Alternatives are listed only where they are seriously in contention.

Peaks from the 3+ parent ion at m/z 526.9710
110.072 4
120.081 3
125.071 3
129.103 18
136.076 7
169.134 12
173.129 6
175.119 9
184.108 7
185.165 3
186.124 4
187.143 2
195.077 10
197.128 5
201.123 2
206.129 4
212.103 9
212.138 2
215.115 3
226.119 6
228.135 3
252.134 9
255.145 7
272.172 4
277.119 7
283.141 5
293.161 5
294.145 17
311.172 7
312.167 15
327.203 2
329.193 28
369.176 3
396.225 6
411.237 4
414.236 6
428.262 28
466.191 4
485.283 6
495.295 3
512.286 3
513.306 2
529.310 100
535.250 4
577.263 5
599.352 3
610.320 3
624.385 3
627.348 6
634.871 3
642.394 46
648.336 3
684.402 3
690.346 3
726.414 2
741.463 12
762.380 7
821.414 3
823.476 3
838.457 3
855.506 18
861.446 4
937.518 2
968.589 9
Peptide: NPVGDKLNVITVGPR (confidence 99%)
Molecular formula: C69H119N21O21
Calculated monoisotopic mass: 1577.8889 Da
Error: +1.4 ppm
Intensity explained: 73%
Species: Homo sapiens
Precursor neutral mass: 1577.891 Da
Assignments:
175.119 → y1
272.172 → y2
329.193 → y3
428.262 → y4
529.310 → y5
642.394 → y6
741.463 → y7
855.506 → y8
968.589 → y9
634.871 → y12^2+
684.402 → y13^2+
212.103 → b2
311.172 → b3
937.518 → b9
255.145 → y2-NH3
312.167 → y3-NH3
411.237 → y4-NH3
512.286 → y5-NH3
624.385 → y6-H2O
195.077 → b2-NH3
293.161 → b3-H2O
294.145 → b3-NH3
466.191 → b5-NH3
821.414 → b8-NH3
184.108 → a2
169.134 → internal-PV-CO
173.129 → internal-TV-CO
197.128 → internal-PV
201.123 → internal-TV
228.135 → internal-LN
327.203 → internal-LNV
369.176 → internal-PVGD
414.236 → internal-GDKL

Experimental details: Sample organism: Homo sapiens. Fragmentation type: HCD.